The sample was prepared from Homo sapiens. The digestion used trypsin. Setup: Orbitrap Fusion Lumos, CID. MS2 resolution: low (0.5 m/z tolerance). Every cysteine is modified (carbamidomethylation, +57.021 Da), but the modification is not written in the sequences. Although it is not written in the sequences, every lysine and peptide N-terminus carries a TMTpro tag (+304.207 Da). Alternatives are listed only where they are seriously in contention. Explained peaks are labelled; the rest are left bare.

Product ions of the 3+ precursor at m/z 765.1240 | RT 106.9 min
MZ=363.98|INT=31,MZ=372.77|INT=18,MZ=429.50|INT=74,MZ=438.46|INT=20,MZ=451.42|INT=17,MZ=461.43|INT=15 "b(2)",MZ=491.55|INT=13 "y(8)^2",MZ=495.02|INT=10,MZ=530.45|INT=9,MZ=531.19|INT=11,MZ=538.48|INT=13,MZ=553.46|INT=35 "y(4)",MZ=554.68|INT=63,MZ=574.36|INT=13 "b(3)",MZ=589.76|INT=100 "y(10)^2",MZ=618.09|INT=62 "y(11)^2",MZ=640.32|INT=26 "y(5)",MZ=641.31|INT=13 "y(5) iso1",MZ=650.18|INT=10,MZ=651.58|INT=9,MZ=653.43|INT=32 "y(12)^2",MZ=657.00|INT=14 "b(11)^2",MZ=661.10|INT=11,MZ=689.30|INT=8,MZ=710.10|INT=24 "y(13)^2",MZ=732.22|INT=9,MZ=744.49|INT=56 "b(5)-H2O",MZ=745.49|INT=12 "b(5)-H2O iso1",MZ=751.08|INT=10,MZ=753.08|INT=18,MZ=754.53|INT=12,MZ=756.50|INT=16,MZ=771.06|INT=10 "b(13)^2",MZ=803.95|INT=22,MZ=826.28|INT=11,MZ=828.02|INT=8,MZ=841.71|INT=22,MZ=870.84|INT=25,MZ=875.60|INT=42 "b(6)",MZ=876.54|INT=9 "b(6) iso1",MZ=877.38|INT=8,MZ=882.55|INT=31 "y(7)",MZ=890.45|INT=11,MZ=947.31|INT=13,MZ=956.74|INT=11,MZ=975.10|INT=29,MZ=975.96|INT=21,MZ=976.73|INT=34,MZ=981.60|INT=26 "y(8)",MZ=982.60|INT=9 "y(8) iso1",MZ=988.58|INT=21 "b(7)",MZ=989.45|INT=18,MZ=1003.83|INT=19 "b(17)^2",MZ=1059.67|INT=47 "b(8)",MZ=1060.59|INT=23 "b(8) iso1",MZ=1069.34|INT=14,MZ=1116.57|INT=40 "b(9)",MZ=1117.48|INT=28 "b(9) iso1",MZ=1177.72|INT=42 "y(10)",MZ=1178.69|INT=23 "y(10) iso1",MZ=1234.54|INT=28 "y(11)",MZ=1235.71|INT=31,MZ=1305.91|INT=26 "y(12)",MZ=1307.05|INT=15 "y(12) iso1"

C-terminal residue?
Arginine, written R.

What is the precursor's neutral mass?
Result 2292.350 Da; calc: (m/z − 1.00728) × 3.

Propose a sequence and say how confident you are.
GVLSTLIAGPVVEISHQLR, very high